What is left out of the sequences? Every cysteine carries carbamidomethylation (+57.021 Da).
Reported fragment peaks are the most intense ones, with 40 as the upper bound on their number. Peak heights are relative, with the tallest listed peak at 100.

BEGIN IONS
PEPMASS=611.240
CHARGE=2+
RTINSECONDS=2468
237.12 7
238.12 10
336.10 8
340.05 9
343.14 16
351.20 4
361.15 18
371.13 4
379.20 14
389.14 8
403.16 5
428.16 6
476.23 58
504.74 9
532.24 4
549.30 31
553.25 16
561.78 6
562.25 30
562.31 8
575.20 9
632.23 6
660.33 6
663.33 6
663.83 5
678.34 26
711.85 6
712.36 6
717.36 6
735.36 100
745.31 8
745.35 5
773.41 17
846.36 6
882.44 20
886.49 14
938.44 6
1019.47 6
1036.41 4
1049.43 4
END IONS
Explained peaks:
b3+: 340.05
y3+: 379.20
b4-H3PO4+: 389.14
y9-H3PO4++: 476.23
y10-H3PO4++: 504.74
y5+: 549.30
precursor-H3PO4++: 562.25
b6-H3PO4+: 575.20
b7-H3PO4+: 632.23
y6-H2O+: 660.33
y6+: 678.34
y7-H2O+: 717.36
y7+: 735.36
b8-H3PO4+: 745.31
b9-H3PO4+: 846.36
y8+: 882.44
y9+: 1049.43
Shortlist:
- DGS[+79.9663]FGEGLTMK (very strong, 99%)
PTMs: phosphorylation on S3
Elemental formula: C48H77N12O21PS
Monoisotopic mass: 1220.4785 Da
Explained intensity: 65%
Bonds covered: 6 of 10
Taxon: Homo sapiens
Precursor neutral mass: 1220.465 Da
Order not shown by the fragments: D1-G2, G7-L8, T9-K11

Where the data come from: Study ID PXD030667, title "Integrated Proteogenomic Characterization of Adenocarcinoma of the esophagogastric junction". The sample under study is from Homo sapiens. Proteolysis: trypsin. Acquired on autoflex.